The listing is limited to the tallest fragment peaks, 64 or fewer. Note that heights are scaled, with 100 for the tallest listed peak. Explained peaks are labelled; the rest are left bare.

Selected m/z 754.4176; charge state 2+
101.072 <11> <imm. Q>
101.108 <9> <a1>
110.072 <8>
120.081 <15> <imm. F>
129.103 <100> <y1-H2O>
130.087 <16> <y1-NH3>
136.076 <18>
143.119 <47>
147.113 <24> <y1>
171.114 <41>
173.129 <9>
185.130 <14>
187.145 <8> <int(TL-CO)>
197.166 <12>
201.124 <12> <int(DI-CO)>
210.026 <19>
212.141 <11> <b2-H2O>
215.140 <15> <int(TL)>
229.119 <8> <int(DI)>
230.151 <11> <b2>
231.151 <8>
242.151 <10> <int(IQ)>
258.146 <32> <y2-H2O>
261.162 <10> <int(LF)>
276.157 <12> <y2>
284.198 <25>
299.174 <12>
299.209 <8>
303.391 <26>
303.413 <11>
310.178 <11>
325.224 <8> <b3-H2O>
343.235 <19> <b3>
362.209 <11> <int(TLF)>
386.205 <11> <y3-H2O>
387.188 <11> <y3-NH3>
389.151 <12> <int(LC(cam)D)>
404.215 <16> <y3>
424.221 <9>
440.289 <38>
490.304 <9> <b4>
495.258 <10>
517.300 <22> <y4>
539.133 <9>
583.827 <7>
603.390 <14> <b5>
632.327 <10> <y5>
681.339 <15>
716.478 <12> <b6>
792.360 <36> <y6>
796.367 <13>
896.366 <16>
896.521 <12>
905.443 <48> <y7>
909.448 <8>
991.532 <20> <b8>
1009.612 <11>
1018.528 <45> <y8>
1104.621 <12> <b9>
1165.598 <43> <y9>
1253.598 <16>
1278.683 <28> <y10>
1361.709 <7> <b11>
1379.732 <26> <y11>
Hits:
1. KTLFLLC(cam)DIQEK - 99%
Modified residues: carbamidomethylation on C7
Theoretical neutral mass: 1506.8116 Da
Error: +6.0 ppm
Backbone bonds with an ion: 11 of 11
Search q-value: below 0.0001
Protein's organism: Drosophila melanogaster
Precursor neutral mass: 1506.821 Da

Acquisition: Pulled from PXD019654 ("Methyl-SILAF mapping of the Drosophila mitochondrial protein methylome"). The sample was sourced from Drosophila melanogaster. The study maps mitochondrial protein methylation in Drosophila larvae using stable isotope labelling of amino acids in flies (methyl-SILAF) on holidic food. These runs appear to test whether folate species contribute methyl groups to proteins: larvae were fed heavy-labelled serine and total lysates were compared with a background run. Proteins were cut into peptides with trypsin. The technique used to fragment the peptides was HCD.